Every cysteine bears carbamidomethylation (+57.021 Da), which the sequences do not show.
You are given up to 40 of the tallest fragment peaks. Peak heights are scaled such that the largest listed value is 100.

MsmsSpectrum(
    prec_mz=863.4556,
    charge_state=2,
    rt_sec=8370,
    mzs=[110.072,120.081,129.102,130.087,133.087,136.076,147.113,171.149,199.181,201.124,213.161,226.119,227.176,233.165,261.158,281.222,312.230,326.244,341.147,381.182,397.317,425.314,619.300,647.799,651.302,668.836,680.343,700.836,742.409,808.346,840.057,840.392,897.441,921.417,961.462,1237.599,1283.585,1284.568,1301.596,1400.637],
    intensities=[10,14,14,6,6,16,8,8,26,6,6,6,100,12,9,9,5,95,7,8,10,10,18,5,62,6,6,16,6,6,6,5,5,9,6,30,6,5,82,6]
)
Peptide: LLVVPQDGSHWLSM(ox)K
Match confidence: confident, 99%
Mods: oxidation on M14; Elemental formula: C78H124N20O22S; Calculated monoisotopic mass: 1724.8920 Da; Bonds covered: 7 of 14; Organism: Homo sapiens; Neutral mass: 1724.897 Da; Order not shown by the fragments: P5-D7, G8-H10, W11-L12, S13-M14
Fragment matches:
147.113,y1 +K
381.182,y3 +SM(ox)
680.343,y5 +WL
961.462,y8 +GSH
1301.596,y11 +PQD
651.302,y11(2+)
700.836,y12(2+) +V
227.176,b2 +LL
326.244,b3 +V
425.314,b4 +V
129.102,y1-H2O
130.087,y1-NH3
1237.599,y11-CH4SO
1283.585,y11-H2O
1284.568,y11-NH3
619.300,y11-CH4SO(2+)
668.836,y12-CH4SO(2+)
199.181,a2
397.317,a4
201.124,LS internal
213.161,LV internal
226.119,PQ internal
312.230,LVV internal
341.147,PQD internal
110.072,imm H

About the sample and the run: In terms of species, the sample is from Homo sapiens. The sample: method: Q Exactive, LC-MS/MS. Proteolysis: trypsin. Fragmentation type: HCD.